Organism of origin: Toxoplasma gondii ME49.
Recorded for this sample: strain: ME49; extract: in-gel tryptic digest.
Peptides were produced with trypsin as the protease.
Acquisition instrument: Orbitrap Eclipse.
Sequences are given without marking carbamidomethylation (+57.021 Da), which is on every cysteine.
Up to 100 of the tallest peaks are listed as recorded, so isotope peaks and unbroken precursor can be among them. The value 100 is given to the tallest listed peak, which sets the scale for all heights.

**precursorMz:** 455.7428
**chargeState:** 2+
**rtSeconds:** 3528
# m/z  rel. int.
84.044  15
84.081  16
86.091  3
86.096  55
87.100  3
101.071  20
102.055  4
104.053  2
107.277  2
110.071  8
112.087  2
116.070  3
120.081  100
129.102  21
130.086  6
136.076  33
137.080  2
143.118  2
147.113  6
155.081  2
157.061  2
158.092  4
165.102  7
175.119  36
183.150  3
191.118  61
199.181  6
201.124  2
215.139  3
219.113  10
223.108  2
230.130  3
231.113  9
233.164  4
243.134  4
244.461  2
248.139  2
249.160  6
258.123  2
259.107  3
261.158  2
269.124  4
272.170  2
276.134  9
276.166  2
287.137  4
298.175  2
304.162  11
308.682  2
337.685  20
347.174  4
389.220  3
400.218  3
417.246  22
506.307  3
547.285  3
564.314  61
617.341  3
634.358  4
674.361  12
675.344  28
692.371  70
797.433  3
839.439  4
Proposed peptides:
#1 AFQFLER 99%
Modifications: none; Monoisotopic mass: 909.4709 Da; Precursor error: +0.2 ppm; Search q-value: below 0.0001; Protein's organism: Toxoplasma gondii; Residues the ladder does not order: none
Labelled peaks: imm. F (120.081) | y5 (692.371) | a2 (191.118) | y4 (564.314) | imm. L/I (86.096) | y1 (175.119) | y5-NH3 (675.344) | y3 (417.246) | y5-H2O²⁺ (337.685) | imm. Q (101.071) | imm. E-H2O (84.044) | y5-H2O (674.361) | y2 (304.162) | b2 (219.113) | internal-FQ (276.134) | y6 (839.439) | internal-LE (243.134) | y1-NH3 (158.092) | y2-NH3 (287.137) | b3 (347.174) | imm. E (102.055) | internal-FL-CO (233.164) | internal-LE-CO (215.139) | y3-NH3 (400.218) | imm. L/I isotope (87.100) | y4-NH3 (547.285) | internal-QFL (389.220) | internal-FL (261.158) | internal-FQ-CO (248.139) | imm. R-NH3 (112.087)